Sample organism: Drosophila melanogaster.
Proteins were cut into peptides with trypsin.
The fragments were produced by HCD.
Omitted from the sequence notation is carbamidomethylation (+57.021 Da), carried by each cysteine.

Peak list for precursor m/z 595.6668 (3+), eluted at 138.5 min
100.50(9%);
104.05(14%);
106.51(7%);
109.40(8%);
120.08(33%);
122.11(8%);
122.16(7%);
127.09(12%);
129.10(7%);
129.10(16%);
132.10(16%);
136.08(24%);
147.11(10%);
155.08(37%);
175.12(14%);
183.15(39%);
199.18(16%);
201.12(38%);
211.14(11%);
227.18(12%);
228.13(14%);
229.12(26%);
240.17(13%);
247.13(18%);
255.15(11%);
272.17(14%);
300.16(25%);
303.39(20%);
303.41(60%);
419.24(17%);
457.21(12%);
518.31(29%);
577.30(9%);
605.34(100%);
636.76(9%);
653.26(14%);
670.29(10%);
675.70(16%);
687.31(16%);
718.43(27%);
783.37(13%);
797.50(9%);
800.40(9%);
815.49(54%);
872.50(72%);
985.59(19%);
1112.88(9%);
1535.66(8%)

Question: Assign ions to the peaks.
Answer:
mz,ion
104.05,immonium M
120.08,immonium F
127.09,internal-GP-28
155.08,internal-GP
175.12,y1
183.15,internal-PI-28
199.18,internal-LI-28
201.12,internal-IS
211.14,internal-PI
227.18,internal-LI
228.13,b2
255.15,y2-17
272.17,y2
419.24,y3
457.21,b4
518.31,y4
605.34,y5
670.29,b6-17
687.31,b6
718.43,y6
783.37,b7-17
800.40,b7
815.49,y7
872.50,y8
985.59,y9

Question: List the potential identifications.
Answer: LNNDMVLIGPISVFPR, 99%

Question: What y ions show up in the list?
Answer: y1, y2, y3, y4, y5, y6, y7, y8 and y9.

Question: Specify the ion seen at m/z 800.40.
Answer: m/z 800.40 is due to b7, that is, the first 7 residues (LNNDMVL), charge 1+.

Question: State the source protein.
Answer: NADH dehydrogenase [ubiquinone] 1 alpha subcomplex assembly factor 3 (NdufAF3, Q9W1H9), residues 69 to 84.